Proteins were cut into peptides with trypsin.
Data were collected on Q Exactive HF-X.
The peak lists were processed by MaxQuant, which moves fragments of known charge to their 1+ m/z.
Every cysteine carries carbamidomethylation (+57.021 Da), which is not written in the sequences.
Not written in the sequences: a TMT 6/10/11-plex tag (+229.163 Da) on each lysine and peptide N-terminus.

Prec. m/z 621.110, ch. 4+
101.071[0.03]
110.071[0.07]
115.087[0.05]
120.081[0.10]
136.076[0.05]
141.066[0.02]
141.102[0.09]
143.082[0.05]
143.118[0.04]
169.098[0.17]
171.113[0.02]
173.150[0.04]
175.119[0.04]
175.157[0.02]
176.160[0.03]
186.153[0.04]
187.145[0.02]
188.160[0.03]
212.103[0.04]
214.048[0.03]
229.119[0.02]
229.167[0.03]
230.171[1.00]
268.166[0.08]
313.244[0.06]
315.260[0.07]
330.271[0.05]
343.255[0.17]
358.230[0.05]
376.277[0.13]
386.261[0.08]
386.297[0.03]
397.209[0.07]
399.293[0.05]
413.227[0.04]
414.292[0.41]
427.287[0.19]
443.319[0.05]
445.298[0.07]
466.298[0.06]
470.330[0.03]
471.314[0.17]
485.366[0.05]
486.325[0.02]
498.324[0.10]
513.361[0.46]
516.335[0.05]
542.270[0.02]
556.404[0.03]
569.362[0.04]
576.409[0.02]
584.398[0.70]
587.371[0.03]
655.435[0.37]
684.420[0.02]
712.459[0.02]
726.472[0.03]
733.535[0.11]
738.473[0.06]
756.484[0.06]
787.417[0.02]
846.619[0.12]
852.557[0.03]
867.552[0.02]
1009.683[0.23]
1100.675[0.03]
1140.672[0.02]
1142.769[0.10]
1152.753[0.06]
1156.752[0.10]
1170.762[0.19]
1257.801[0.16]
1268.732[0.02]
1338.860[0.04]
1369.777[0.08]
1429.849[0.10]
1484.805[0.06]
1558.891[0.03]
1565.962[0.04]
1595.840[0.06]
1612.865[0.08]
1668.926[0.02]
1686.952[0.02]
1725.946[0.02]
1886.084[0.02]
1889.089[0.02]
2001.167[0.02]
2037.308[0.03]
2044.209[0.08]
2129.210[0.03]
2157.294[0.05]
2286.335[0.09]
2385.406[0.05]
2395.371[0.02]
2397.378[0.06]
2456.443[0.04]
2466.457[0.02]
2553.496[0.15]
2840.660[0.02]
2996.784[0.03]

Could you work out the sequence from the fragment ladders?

The neutral mass of the precursor (m/z 621.110, 4+) is 2480.411 Da.

y series read C-terminus first; origin at water plus a proton (19.018):
y1 175.119: +156.101 = R
y3 413.227: +238.108 = a gap (could be H + T, in either order)
y4 542.270: +129.043 = E
y? 1140.672: +598.402 = a gap, left open
y? 1268.732: +128.060 = Q
y? 1369.777: +101.045 = T
y? 1484.805: +115.028 = D
y? 1612.865: +128.060 = Q
y? 1725.946: +113.081 = L/I
Remainder from the last y ion to MH+: 755.47 = a gap, left open

b series, reading in from the N-terminus, initial value a proton (1.007):
b? 358.230: +357.223 = a gap (could be Q, or A + G, after taking off the terminal +229.16, in either order)
b? 471.314: +113.084 = L/I
b? 584.398: +113.084 = L/I
b? 655.435: +71.037 = A
b? 756.484: +101.049 = T

That gives [357.223]LLATLQDTQ[598.402]E[238.108]R; these steps do not settle the rest. L = Leu or Ile.

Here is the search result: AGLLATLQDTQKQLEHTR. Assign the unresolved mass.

The gap of 357.223 is [TMT6plex]-AG, calculated 357.222.
The gap of 598.402 is K[TMT6plex]QL, calculated 598.401.
The gap of 238.108 is HT, calculated 238.107.
The peptide's calculated mass is 2480.412 Da.

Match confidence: 99%
Fragment assignments: 230.171 [intact tag], 584.398 [b4], 655.435 [b5], 471.314 [b3], 1612.865 [y11], 1369.777 [y9], 110.071 [imm. H], 738.473 [b6-H2O], 756.484 [b6], 1595.840 [y11-NH3], 1484.805 [y10], 358.230 [b2], 443.319 [a3], 569.362 [int TQK-H2O], 175.119 [y1], 413.227 [y3], 556.404 [a4], 587.371 [int TQK], 101.071 [imm. Q], 1140.672 [y7], 1725.946 [y12], 1268.732 [y8], 542.270 [y4]